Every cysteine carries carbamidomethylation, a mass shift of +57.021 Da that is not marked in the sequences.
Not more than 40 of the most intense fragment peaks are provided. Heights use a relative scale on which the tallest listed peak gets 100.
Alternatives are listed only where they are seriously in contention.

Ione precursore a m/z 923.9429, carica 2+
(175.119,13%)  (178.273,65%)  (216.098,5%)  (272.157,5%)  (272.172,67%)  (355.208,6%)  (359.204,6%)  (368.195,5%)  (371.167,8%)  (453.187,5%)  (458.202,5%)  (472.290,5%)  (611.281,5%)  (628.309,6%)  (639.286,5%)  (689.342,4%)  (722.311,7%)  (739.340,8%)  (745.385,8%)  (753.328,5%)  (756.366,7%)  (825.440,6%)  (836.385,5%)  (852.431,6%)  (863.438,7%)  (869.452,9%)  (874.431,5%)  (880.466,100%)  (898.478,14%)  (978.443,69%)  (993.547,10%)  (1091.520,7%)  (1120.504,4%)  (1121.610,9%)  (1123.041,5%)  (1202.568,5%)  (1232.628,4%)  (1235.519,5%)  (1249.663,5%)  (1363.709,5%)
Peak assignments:
175.12: y1
272.17: y2
453.19: y3
639.29: y5
753.33: y6
978.44: y8
1091.52: y9
628.31: b6
756.37: b7
869.45: b8
355.21: y3-H3PO4
880.47: y8-H3PO4
993.55: y9-H3PO4
1121.61: y10-H3PO4
1202.57: y10-NH3
1249.66: y11-H3PO4
1363.71: y12-H3PO4
368.20: b4-H2O
611.28: b6-NH3
739.34: b7-NH3
852.43: b8-NH3
216.10: int. SQ
371.17: int. QNQ
458.20: int. SQNQ
Shortlist:
1. GLSQNQQIPQNSVT[Phospho]PR - highly likely
Mods: phosphorylation on T14; Chemical formula: C73H124N25O29P; Bond coverage: 8 of 15

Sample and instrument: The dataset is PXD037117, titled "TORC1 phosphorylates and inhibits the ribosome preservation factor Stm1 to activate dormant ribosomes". Species in the dataset: Saccharomyces cerevisiae and Homo sapiens. Sample details: extract: phosphopeptides (Fe(III)-IMAC enrichment). Spectra were acquired on Orbitrap Fusion Lumos.